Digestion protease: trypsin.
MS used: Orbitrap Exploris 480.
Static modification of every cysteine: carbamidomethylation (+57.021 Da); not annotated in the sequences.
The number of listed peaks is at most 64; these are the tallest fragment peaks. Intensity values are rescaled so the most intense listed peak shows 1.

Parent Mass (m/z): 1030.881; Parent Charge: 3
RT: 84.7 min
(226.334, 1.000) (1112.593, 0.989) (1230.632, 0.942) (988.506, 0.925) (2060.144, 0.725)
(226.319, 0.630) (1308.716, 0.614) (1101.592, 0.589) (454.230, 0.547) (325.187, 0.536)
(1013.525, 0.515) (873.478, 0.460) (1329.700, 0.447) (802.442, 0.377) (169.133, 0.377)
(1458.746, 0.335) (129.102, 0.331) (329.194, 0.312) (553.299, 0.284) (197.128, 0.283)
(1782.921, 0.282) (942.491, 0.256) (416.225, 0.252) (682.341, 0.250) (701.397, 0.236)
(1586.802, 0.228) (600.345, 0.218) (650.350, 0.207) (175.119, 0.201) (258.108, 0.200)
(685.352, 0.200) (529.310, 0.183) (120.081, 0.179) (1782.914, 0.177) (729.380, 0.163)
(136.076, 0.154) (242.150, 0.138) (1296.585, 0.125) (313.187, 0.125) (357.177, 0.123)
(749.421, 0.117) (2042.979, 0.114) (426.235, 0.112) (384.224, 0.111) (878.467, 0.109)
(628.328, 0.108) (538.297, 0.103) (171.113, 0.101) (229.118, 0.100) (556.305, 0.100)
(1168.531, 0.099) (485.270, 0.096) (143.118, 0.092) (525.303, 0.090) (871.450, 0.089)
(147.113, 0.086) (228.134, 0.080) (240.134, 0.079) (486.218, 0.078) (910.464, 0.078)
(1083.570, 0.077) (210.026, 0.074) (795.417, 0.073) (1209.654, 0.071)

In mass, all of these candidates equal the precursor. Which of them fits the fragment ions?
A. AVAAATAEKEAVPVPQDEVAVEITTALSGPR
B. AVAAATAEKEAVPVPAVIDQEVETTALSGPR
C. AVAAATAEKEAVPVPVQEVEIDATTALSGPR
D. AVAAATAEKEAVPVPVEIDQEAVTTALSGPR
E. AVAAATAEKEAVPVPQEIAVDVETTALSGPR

Select C (AVAAATAEKEAVPVPVQEVEIDATTALSGPR).

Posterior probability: 0.99
Peak labels:
| m/z | ion |
|---|---|
| 1112.593 | b12 |
| 1230.632 | y12 |
| 988.506 | y10 |
| 1308.716 | b14 |
| 1101.592 | y11 |
| 454.230 | internal PVQE |
| 325.187 | internal PVQ |
| 1013.525 | b11 |
| 873.478 | y9 |
| 1329.700 | y13 |
| 802.442 | y8 |
| 169.133 | internal VP-CO |
| 1458.746 | y14 |
| 329.194 | y3 |
| 553.299 | internal PVQEV |
| 197.128 | internal VP |
| 1782.921 | y17 |
| 942.491 | b10 |
| 416.225 | y4 |
| 682.341 | internal PVQEVE |
| 701.397 | y7 |
| 1586.802 | y15 |
| 600.345 | y6 |
| 650.350 | internal PVPVQE |
| 175.119 | y1 |
| 258.108 | internal QE |
| 685.352 | b8 |
| 529.310 | y5 |
| 242.150 | b3 |
| 313.187 | b4 |
| 357.177 | internal VQE |
| 384.224 | b5 |
| 538.297 | b7-H2O |
| 171.113 | b2 |
| 229.118 | internal EV |
| 556.305 | b7 |
| 485.270 | b6 |
| 143.118 | a2 |
| 228.134 | internal VQ |
| 486.218 | internal QEVE |
| 1083.570 | y11-H2O |
| 1209.654 | b13 |